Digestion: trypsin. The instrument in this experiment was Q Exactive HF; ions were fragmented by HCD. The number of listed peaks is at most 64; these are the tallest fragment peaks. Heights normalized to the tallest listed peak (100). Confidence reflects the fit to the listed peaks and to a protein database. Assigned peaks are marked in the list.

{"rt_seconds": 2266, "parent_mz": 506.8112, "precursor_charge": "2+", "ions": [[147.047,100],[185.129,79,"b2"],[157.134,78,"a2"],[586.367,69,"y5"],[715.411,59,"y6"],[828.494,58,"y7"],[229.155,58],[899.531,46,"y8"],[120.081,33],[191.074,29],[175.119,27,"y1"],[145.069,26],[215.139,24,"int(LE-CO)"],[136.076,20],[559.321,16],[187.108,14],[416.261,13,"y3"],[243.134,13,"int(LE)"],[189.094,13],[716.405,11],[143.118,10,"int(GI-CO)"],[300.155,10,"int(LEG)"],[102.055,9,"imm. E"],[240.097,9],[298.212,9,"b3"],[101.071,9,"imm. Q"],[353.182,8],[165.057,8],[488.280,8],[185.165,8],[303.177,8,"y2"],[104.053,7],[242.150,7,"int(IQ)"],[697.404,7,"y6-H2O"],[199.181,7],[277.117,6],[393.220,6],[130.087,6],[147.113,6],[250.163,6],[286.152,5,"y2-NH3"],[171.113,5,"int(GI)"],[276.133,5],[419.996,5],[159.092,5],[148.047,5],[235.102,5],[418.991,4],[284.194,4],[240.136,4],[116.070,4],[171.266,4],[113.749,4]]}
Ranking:
1. IALEGIIQR [99%]
PTMs: none; Calculated monoisotopic mass: 1011.6077 Da; Matched intensity: 55%; Cleavages seen: 7 of 8; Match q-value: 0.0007; Residues the ladder does not order: G5-I6